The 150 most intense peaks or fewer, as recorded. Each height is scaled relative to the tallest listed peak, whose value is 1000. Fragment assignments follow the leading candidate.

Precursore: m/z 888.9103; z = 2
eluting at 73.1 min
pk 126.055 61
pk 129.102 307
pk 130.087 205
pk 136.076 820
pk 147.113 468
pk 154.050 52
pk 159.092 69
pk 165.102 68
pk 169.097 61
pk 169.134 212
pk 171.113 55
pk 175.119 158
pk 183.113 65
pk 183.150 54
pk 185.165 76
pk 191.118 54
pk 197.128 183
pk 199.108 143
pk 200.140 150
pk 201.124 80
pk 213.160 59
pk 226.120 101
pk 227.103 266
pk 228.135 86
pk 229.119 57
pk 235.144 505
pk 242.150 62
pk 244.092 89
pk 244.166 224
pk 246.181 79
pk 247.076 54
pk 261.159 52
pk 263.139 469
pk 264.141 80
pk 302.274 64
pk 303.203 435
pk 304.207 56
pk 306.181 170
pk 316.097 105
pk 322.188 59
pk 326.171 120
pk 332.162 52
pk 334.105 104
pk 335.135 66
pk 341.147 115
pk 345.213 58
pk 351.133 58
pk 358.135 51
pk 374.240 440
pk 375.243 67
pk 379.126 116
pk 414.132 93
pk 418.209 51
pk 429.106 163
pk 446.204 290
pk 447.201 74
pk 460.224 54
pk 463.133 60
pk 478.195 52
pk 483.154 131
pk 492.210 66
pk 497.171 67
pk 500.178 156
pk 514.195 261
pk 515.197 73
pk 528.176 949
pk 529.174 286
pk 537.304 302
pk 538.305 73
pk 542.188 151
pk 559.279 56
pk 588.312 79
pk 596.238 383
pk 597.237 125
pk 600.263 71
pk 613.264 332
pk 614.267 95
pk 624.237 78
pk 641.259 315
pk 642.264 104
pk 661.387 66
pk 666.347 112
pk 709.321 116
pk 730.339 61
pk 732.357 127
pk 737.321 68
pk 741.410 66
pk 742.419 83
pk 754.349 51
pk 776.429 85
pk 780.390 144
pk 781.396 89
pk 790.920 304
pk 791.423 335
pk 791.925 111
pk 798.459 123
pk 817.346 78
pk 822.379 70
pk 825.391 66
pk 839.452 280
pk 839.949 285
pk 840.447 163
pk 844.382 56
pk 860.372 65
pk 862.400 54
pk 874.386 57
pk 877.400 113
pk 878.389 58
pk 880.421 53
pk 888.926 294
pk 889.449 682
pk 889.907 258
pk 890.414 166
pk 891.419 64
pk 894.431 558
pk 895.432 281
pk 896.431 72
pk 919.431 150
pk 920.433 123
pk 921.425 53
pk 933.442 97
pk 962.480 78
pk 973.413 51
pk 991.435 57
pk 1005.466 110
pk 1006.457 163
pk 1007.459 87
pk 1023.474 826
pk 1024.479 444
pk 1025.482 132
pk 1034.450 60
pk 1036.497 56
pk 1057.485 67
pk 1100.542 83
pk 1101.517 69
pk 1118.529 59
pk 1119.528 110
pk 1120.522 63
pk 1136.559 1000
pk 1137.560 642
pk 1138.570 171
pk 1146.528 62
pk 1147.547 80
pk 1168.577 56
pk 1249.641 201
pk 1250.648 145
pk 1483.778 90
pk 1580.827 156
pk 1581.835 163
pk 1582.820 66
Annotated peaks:
147.113 → y_1
246.181 → y_2
303.203 → y_3
374.240 → y_4
537.304 → y_5
666.347 → y_6
780.390 → y_7
894.431 → y_8
1023.474 → y_9
1136.559 → y_10
1249.641 → y_11
263.139 → b_2
414.132 → b_3
528.176 → b_4
641.259 → b_5
754.349 → b_6
129.102 → y_1-18
130.087 → y_1-17
877.400 → y_8-17
1005.466 → y_9-18
1006.457 → y_9-17
1119.528 → y_10-17
624.237 → b_5-17
737.321 → b_6-17
235.144 → a_2
500.178 → a_4
613.264 → a_5
200.140 → int NI-28
228.135 → int NI
244.092 → int EN
358.135 → int ENN
379.126 → int C[Trioxidation]NI
429.106 → int YC[Trioxidation]N
478.195 → int NEYA
492.210 → int C[Trioxidation]NIL
542.188 → int YC[Trioxidation]NI
136.076 → imm Y
264.141 → b_2+i
304.207 → y_3+i
375.243 → y_4+i
538.305 → y_5+i
614.267 → a_5+i
642.264 → b_5+i
781.396 → y_7+i
895.432 → y_8+i
896.431 → y_8+2i
1007.459 → y_9-17+i
1024.479 → y_9+i
1025.482 → y_9+2i
1120.522 → y_10-17+i
1137.560 → y_10+i
1138.570 → y_10+2i
1250.648 → y_11+i
Assignment: VYC[Trioxidation]NILENNEYAGVK [90%]
Elemental formula: C76H117N19O28S; Monoisotopic mass: 1775.8036 Da; Error: +1.4 ppm; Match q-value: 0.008; Source protein: NosD copper-binding protein (Esi_0395_0016, D7G073); Residues: 338-352; Measured neutral mass: 1775.806 Da

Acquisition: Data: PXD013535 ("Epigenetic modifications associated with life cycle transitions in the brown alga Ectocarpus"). The sample analysed here came from Ectocarpus siliculosus. Experimental condition: strain: Ec32; material: histones from isolated nuclei; extract: acid-extracted histones, SDS-PAGE gel band, protease digest. For digestion, trypsin was used. Instrument = Q Exactive HF-X; fragmentation = HCD.